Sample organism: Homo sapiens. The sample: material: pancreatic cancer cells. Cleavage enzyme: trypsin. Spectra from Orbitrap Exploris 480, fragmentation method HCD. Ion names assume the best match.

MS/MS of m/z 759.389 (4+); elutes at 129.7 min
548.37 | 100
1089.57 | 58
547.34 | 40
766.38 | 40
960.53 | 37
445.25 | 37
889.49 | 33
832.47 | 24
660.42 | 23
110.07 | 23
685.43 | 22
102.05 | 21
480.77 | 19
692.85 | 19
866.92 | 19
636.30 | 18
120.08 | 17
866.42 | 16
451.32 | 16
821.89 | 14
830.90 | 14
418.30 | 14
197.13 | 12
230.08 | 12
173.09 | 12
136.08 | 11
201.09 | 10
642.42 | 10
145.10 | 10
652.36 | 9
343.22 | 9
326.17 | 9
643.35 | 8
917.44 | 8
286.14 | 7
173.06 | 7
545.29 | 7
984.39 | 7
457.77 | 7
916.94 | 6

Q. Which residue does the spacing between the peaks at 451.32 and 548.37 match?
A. The gap amounts to 97.05; the matching residue is proline (P) at residue mass 97.05.

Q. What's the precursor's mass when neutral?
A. Neutral mass: 3033.527 Da; formula: (m/z − 1.00728) × 4.

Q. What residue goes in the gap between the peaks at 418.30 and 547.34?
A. The step is 129.04; glutamate (E) has residue mass 129.04 and matches it.

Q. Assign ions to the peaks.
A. {"y2": 548.37, "b8": 1089.57, "b2": 547.34, "y9²⁺": 766.38, "b7": 960.53, "b6": 889.49, "b5": 832.47, "b3": 660.42, "immonium H": 110.07, "y3": 685.43, "immonium E": 102.05, "y8²⁺": 692.85, "y11²⁺ iso1": 866.92, "y7²⁺": 636.30, "immonium F": 120.08, "y11²⁺": 866.42, "y1": 451.32, "y10-H2O²⁺": 821.89, "y10²⁺": 830.90, "b1": 418.30, "GDG internal": 230.08, "TA internal": 173.09, "immonium Y": 136.08, "AE internal": 201.09, "b3-H2O": 642.42, "TA-CO internal": 145.10, "y3²⁺": 343.22, "y12²⁺ iso1": 917.44, "IGD internal": 286.14, "GD internal": 173.06, "y12²⁺": 916.94}

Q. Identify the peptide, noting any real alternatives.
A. (tmtpro)-IEIGDGAELTAEFLY(ph)DEVHPK(tmtpro)
Estimated confidence: 99%

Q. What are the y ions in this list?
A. y1, y2, y3, y7, y8, y9, y10, y11 and y12.

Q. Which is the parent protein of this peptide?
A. Twinfilin-2 (TWF2, Q6IBS0), residues 295 to 315.

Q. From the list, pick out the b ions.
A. b1, b2, b3, b5, b6, b7 and b8.

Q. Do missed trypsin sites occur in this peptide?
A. None.